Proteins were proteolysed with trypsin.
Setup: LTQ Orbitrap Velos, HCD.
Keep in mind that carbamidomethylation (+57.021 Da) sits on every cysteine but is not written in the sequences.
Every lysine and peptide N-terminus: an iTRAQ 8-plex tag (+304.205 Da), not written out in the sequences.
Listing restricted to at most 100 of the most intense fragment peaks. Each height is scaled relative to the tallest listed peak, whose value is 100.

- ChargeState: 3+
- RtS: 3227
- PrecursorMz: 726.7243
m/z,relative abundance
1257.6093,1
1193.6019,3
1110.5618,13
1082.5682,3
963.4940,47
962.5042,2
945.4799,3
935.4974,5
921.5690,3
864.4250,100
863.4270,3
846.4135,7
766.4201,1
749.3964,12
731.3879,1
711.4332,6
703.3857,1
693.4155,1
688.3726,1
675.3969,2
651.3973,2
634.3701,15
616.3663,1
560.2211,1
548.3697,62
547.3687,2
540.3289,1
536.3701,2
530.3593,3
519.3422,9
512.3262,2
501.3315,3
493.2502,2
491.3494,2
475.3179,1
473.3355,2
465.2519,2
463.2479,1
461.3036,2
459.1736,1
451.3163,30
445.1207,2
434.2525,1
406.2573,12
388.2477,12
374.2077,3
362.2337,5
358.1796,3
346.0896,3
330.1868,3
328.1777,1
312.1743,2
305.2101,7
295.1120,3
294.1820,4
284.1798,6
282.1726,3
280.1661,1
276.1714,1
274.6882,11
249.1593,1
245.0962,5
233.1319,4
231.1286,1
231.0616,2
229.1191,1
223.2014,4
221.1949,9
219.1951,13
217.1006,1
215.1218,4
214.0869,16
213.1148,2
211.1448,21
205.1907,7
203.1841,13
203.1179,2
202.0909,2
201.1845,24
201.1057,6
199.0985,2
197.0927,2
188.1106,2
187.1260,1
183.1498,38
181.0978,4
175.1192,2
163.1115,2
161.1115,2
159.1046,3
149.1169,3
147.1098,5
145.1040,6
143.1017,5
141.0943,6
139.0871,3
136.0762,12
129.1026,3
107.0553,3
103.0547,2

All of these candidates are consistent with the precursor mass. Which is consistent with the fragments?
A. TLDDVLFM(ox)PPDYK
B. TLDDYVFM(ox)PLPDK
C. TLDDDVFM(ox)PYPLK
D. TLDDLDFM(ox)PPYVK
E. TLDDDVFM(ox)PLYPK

The answer is E. Count the b and y ions that match: 5 for A, 5 for B, 11 for C, 5 for D and 13 for E.

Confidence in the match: firm
Assignments: [(451.3163, "y1"), (548.3697, "y2"), (274.6882, "y2^2"), (711.4332, "y3"), (921.5690, "y5"), (406.2573, "b1"), (519.3422, "b2"), (634.3701, "b3"), (749.3964, "b4"), (864.4250, "b5"), (963.4940, "b6"), (1110.5618, "b7"), (1257.6093, "b8"), (530.3593, "y2-H2O"), (693.4155, "y3-H2O"), (501.3315, "b2-H2O"), (616.3663, "b3-H2O"), (731.3879, "b4-H2O"), (846.4135, "b5-H2O"), (945.4799, "b6-H2O"), (1193.6019, "b8-CH4SO"), (491.3494, "a2"), (935.4974, "a6"), (1082.5682, "a7"), (183.1498, "internal PL-CO"), (211.1448, "internal PL"), (217.1006, "internal M(ox)P-CO"), (229.1191, "internal LD"), (231.0616, "internal DD"), (245.0962, "internal M(ox)P"), (295.1120, "internal FM(ox)"), (346.0896, "internal DDD"), (358.1796, "internal M(ox)PL"), (374.2077, "internal PLY"), (459.1736, "internal LDDD"), (136.0762, "immonium Y"), (305.2101, "cleaved tag")]